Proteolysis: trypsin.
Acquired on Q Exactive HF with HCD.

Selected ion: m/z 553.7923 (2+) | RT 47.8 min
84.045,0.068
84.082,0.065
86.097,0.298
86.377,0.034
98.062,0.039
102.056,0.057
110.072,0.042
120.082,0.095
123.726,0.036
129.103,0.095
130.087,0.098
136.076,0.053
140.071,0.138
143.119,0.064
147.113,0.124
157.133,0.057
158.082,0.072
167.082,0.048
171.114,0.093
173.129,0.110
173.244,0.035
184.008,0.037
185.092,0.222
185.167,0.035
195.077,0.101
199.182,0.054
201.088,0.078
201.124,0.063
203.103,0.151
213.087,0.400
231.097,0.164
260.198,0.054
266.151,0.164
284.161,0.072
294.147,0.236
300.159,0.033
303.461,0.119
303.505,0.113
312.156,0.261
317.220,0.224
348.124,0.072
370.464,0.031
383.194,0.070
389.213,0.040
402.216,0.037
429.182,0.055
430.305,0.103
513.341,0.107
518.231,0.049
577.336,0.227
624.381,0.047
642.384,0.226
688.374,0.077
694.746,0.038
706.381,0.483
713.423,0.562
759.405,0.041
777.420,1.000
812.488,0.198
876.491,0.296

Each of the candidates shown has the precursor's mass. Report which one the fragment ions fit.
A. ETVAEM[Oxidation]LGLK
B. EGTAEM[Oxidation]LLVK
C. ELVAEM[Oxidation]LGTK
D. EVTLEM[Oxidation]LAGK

A.

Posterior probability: 99%
Interpreted peaks:
* 84.045 = imm(E-H2O)
* 84.082 = imm(K-NH3)
* 86.097 = imm(L/I)
* 102.056 = a1+
* 129.103 = y1-H2O+
* 130.087 = y1-NH3+
* 143.119 = internal VA-CO
* 147.113 = y1+
* 171.114 = internal VA
* 173.129 = internal TV-CO
* 201.088 = internal AE
* 201.124 = internal TV
* 203.103 = a2+
* 213.087 = b2-H2O+
* 231.097 = b2+
* 260.198 = y2+
* 300.159 = internal VAE
* 312.156 = b3-H2O+
* 317.220 = y3+
* 348.124 = internal AEM[Oxidation]
* 383.194 = b4-H2O+
* 389.213 = y7++
* 430.305 = y4+
* 513.341 = y5-CH4SO+
* 577.336 = y5+
* 642.384 = y6-CH4SO+
* 688.374 = y6-H2O+
* 706.381 = y6+
* 713.423 = y7-CH4SO+
* 759.405 = y7-H2O+
* 777.420 = y7+
* 812.488 = y8-CH4SO+
* 876.491 = y8+